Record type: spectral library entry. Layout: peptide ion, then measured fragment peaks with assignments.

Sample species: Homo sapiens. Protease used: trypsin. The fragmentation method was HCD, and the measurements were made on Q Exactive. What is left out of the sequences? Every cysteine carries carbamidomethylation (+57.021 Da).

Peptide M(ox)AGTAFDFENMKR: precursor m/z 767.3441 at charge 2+
(120.081,25) (imm F)
(127.086,18)
(129.102,39)
(147.113,16)
(155.081,13) (b2-CH4SO)
(175.119,33) (y1)
(191.085,45) (a2)
(212.103,17) (b3-CH4SO)
(219.080,55) (b2)
(276.101,12) (b3)
(278.153,10)
(359.137,16) (b4-H2O)
(377.148,13) (b4)
(392.197,11)
(430.175,12) (b5-H2O)
(548.296,18) (y4)
(646.341,11)
(649.302,10) (y11-H2O²⁺)
(658.310,13) (y11²⁺)
(668.308,13)
(677.338,16) (y5)
(698.818,9)
(726.341,10)
(726.832,23)
(735.344,77) (prec-CH4SO²⁺)
(758.340,9) (prec-H2O²⁺)
(802.381,21)
(824.407,63) (y6)
(866.380,18)
(883.467,10)
(939.433,77) (y7)
(1048.552,11)
(1078.493,15)
(1086.500,100) (y8)
(1142.490,10)
(1157.538,73) (y9)
(1163.586,18)
(1258.583,36) (y10)
(1315.607,62) (y11)
(1386.644,15) (y12)
P(correct): 0.99

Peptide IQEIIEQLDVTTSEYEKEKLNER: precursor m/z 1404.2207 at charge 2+
(156.021,16)
(156.077,29)
(156.132,14)
(175.119,23) (y1)
(242.149,36) (b2)
(258.108,13) (internal QE)
(371.191,100) (b3)
(418.203,21) (y3)
(456.280,15) (a4)
(467.248,11) (b4-NH3)
(484.275,77) (b4)
(531.287,24) (y4)
(597.359,28) (b5)
(613.318,22)
(659.381,36) (y5)
(726.401,25) (b6)
(741.375,11)
(788.424,24) (y6)
(854.459,31) (b7)
(916.518,31) (y7)
(967.543,20) (b8)
(1041.520,14) (y17²⁺)
(1045.562,16) (y8)
(1082.571,21) (b9)
(1106.039,17) (y18²⁺)
(1162.582,20) (y19²⁺)
(1208.624,27) (y9)
(1219.122,13) (y20²⁺)
(1283.646,15) (y21²⁺)
(1337.664,14) (y10)
(1395.211,28) (prec-H2O²⁺)
(1395.709,70) (prec-NH3²⁺)
(1424.698,29) (y11)
(1525.745,36) (y12)
(1626.793,71) (y13)
(1725.861,44) (y14)
(1840.889,45) (y15)
(1953.978,24) (y16)
(2082.032,12) (y17)
(2211.078,13) (y18)
P(correct): 0.99

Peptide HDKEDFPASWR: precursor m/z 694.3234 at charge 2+
(110.071,27) (imm H)
(129.102,6)
(136.075,4)
(175.119,9) (y1)
(181.108,4)
(187.071,4)
(235.082,2) (b2-H2O)
(253.093,29) (b2)
(316.113,3)
(363.198,7)
(381.187,3) (b3)
(424.732,3)
(441.232,6)
(488.257,2)
(492.218,3) (b4-H2O)
(561.804,3)
(568.278,3) (y9²⁺)
(612.327,2)
(616.319,13) (y5)
(624.319,5)
(625.255,6) (b5)
(625.314,4)
(625.792,4) (y10²⁺)
(663.839,3)
(664.333,3)
(672.845,100)
(685.310,6) (prec-H2O²⁺)
(744.397,10)
(763.386,24) (y6)
(772.324,4) (b6)
(825.393,4)
(878.413,12) (y7)
(881.456,11)
(972.460,5)
(982.493,9)
(1007.455,17) (y8)
(1051.562,2)
(1122.598,3)
(1135.550,27) (y9)
(1250.577,16) (y10)
P(correct): 0.99

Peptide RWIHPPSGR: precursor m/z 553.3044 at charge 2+
(110.071,10) (imm H)
(112.087,4) (imm R-NH3)
(129.102,96)
(136.075,3)
(147.112,4)
(157.108,7) (y1-H2O)
(175.119,17) (y1)
(242.186,5)
(272.172,5)
(298.166,3)
(310.175,3)
(356.193,3)
(367.208,4)
(453.245,6)
(488.211,6)
(490.240,13)
(496.250,6) (y5-NH3)
(496.724,25)
(513.277,18) (y5)
(523.288,3)
(523.783,3)
(535.259,3)
(544.298,5) (prec-H2O²⁺)
(544.791,33) (prec-NH3²⁺)
(565.336,4) (a4)
(576.302,4) (b4-NH3)
(593.330,17) (b4)
(604.281,4)
(605.266,9)
(650.336,5) (y6)
(720.294,3)
(763.420,5) (y7)
(807.326,8)
(846.335,3)
(864.346,100)
(931.491,4) (b8)
(948.517,3)
(949.499,15) (y8)
(992.442,5)
(1046.550,3)
P(correct): 0.99

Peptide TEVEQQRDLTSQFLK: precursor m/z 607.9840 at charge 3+
(101.071,12) (imm Q)
(102.055,8) (imm E)
(110.071,10)
(120.081,21) (imm F)
(127.087,15)
(129.102,28) (y1-H2O)
(130.086,13) (y1-NH3)
(136.075,15)
(140.070,17)
(147.113,30) (y1)
(155.081,8)
(157.133,9)
(168.066,15)
(169.133,20)
(175.119,10)
(185.092,18)
(201.123,10)
(203.103,76) (a2)
(212.103,11)
(217.137,17)
(231.097,61) (b2)
(245.131,11)
(260.197,17) (y2)
(407.266,10) (y3)
(492.794,9)
(493.294,17)
(543.761,12)
(594.309,11)
(622.351,10) (y5)
(651.821,13)
(682.370,18) (y11²⁺)
(723.400,8) (y6)
(733.354,28)
(746.890,41) (y12²⁺)
(789.895,24)
(796.424,100) (y13²⁺)
(860.948,16) (y14²⁺)
(887.527,20)
(1185.582,10)
(1332.658,10)
P(correct): 0.99